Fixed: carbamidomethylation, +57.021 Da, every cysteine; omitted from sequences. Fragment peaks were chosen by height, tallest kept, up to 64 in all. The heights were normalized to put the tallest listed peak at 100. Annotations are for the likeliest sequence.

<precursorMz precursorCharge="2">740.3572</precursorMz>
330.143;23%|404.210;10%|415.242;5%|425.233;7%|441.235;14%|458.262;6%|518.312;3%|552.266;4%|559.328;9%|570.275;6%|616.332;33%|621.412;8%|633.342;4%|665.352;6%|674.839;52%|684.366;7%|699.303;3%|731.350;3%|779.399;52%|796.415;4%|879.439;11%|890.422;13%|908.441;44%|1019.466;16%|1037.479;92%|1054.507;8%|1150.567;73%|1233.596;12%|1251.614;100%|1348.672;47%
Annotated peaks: none
Shortlist: none found

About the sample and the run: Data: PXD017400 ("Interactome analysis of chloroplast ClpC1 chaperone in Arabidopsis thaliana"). Source organism: Arabidopsis thaliana. Sample conditions: material: rosette leaf, StrepTactin affinity eluate. The proteins had been digested by trypsin. Acquisition instrument: Q Exactive.